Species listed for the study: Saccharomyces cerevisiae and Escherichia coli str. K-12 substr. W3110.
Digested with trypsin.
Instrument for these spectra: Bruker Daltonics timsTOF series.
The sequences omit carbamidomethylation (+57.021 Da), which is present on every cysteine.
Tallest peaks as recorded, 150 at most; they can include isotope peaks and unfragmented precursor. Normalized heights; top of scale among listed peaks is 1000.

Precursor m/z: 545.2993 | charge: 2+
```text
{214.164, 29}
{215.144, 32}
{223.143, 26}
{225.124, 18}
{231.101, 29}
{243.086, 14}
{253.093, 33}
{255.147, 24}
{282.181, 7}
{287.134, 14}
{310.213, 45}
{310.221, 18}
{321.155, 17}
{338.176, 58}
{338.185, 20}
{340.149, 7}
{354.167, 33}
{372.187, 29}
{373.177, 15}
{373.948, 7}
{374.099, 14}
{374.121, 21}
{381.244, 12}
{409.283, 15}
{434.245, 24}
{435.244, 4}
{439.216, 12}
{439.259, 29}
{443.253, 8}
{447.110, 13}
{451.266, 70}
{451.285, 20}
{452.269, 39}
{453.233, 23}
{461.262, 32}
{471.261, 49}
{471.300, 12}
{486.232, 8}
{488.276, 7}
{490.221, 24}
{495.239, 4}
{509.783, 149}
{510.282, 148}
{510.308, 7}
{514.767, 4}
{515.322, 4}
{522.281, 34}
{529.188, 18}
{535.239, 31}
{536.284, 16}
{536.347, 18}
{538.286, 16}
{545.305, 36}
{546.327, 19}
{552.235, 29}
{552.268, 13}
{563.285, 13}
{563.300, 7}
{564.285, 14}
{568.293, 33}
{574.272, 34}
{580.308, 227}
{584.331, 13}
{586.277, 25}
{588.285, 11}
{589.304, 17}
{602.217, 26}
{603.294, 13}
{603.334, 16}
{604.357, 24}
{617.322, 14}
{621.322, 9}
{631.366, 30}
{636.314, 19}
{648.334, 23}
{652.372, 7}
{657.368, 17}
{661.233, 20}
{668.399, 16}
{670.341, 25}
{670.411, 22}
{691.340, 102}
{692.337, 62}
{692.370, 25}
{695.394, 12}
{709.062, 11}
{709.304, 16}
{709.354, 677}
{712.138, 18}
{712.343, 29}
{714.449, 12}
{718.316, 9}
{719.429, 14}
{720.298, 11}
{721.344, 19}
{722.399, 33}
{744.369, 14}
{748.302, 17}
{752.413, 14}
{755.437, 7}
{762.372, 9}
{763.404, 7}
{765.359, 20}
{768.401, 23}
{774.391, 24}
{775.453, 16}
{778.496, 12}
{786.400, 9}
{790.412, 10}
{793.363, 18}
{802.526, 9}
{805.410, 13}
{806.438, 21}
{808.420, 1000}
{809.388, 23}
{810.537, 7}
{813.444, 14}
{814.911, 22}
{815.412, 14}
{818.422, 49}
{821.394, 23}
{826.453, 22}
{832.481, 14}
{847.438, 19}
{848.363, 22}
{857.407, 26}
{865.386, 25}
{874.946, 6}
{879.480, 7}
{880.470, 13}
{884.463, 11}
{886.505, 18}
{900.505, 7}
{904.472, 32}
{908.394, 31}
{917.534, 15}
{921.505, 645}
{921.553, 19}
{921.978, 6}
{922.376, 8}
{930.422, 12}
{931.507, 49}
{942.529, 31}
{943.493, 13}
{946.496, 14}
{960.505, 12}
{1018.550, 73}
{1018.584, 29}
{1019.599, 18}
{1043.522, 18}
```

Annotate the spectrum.
338.185 -> y2+ +YR, 451.266 -> y3+ +L, 580.308 -> y4+ +E, 709.354 -> y5+ +E, 808.420 -> y6+ +V, 921.505 -> y7+ +L, 461.262 -> y7++, 1018.550 -> y8+ +P, 509.783 -> y8++, 282.181 -> b3+ +APL, 381.244 -> b4+ +V, 752.413 -> b7+ +EEL, 321.155 -> y2-NH3+, 434.245 -> y3-NH3+, 563.285 -> y4-NH3+, 691.340 -> y5-H2O+, 790.412 -> y6-H2O+, 904.472 -> y7-NH3+, 621.322 -> b6-H2O+, 310.213 -> int(PLV), 535.239 -> int(EELY), 452.269 -> y3+ 13C, 510.282 -> y8++ 13C, 692.337 -> y5-H2O+ 13C

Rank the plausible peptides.
APLVEELYR
Posterior probability: 99%
Other possibilities: none